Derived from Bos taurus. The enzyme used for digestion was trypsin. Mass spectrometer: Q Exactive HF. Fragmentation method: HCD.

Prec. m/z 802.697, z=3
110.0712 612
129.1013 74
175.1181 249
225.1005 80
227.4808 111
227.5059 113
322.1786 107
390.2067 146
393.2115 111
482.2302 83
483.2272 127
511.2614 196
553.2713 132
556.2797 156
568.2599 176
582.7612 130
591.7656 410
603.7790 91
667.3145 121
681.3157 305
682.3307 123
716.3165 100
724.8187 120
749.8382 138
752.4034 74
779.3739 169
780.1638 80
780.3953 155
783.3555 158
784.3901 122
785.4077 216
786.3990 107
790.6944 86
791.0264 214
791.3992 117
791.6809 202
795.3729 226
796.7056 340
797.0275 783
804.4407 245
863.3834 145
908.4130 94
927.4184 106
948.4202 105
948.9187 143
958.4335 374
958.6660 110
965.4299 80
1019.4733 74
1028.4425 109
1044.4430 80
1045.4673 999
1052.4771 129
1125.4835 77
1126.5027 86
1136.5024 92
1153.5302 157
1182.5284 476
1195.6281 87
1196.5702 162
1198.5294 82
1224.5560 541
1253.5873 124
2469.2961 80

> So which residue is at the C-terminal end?
The residue is arginine (R).

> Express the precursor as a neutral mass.
2405.069 Da; that is (m/z − 1.00728) times 3.

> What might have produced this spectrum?
RPGAEPGNEGSTAHSYNQYSQR
Match probability: 0.99
Lower-ranked matches: none

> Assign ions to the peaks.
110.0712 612 H immonium
129.1013 74 unknown
175.1181 249 y1
225.1005 80 unknown
227.4808 111 unknown
227.5059 113 unknown
322.1786 107 unknown
390.2067 146 y3
393.2115 111 unknown
482.2302 83 unknown
483.2272 127 b10++
511.2614 196 b5
553.2713 132 y4
556.2797 156 unknown
568.2599 176 b12-H2O++
582.7612 130 y9-H2O++
591.7656 410 y9++
603.7790 91 b13-H2O++
667.3145 121 unknown
681.3157 305 b14++
682.3307 123 unknown
716.3165 100 b15-NH3++
724.8187 120 b15++
749.8382 138 y13++
752.4034 74 unknown
779.3739 169 b8
780.1638 80 unknown
780.3953 155 unknown
783.3555 158 unknown
784.3901 122 unknown
785.4077 216 unknown
786.3990 107 unknown
790.6944 86 unknown
791.0264 214 unknown
791.3992 117 unknown
791.6809 202 unknown
795.3729 226 y6
796.7056 340 prec-H2O+++
797.0275 783 prec-NH3+++
804.4407 245 unknown
863.3834 145 b17++
908.4130 94 b9
927.4184 106 b18++
948.4202 105 y17++
948.9187 143 y17++ iso1
958.4335 374 y7
958.6660 110 unknown
965.4299 80 b10
1019.4733 74 unknown
1028.4425 109 y8-NH3
1044.4430 80 unknown
1045.4673 999 y8
1052.4771 129 b11
1125.4835 77 y21++
1126.5027 86 unknown
1136.5024 92 b12-NH3
1153.5302 157 b12
1182.5284 476 y9
1195.6281 87 unknown
1196.5702 162 a13
1198.5294 82 unknown
1224.5560 541 b13
1253.5873 124 y10
2469.2961 80 unknown

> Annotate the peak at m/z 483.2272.
m/z 483.2272 is labelled b10++, which refers to the first 10 residues (RPGAEPGNEG), charge 2+.